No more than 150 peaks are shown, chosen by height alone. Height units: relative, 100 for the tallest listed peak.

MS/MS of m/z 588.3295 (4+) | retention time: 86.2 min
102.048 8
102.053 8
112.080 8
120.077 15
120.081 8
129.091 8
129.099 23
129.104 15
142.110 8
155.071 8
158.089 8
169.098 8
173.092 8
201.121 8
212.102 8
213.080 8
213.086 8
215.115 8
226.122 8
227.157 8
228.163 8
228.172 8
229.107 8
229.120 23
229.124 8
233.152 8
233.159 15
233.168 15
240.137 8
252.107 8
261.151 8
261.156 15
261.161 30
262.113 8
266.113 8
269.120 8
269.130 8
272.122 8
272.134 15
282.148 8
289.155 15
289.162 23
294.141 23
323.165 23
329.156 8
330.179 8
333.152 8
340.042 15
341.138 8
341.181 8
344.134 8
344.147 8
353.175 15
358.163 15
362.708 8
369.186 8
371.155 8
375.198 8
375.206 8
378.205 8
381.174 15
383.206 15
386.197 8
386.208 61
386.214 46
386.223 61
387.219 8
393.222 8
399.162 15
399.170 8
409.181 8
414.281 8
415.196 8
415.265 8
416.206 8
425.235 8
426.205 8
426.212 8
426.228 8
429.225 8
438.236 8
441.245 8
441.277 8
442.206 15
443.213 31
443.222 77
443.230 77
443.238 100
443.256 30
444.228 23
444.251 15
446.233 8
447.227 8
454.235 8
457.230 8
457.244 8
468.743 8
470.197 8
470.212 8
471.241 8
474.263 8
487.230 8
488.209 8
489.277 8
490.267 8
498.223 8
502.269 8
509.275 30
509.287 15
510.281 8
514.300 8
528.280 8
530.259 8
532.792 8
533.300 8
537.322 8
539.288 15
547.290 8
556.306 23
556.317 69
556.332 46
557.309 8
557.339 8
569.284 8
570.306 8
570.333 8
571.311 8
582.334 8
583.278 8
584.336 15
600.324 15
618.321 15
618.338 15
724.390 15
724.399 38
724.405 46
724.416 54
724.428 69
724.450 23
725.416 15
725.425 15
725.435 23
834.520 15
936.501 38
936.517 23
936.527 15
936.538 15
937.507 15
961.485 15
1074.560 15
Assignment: LFNATAVEDLIVKPDPALGPGGR
Chance of being right: 90%
Also possible: none
Elemental formula: C106H172N28O32
Theoretical neutral mass: 2349.2692 Da
Precursor error: +8.3 ppm
Bonds covered: 14 of 22
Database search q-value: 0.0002
Matched peaks:
443.238 y5
556.317 y6
386.214 y4
724.405 y8
936.501 y10
261.161 b2
289.162 y3
233.168 a2
272.134 y3-NH3
358.163 internal EDL
539.288 y6-NH3
600.324 b6-H2O
618.321 b6
1074.560 b10
120.081 imm. F
212.102 internal GPG
215.115 y2-NH3
341.181 internal KPD
344.147 internal VED
362.708 y8²⁺
369.186 y4-NH3
375.206 b3
387.219 y4 13C
426.212 y5-NH3
438.236 internal KPDP
446.233 b4
457.230 internal VEDL
468.743 y10²⁺
530.259 b5-NH3
532.792 y11²⁺
547.290 b5
582.334 y12²⁺

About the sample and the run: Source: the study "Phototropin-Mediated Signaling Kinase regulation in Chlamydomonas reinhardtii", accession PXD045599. Taxonomy: Chlamydomonas reinhardtii. The protein sample was treated with trypsin for digestion. Instrument: TripleTOF 5600.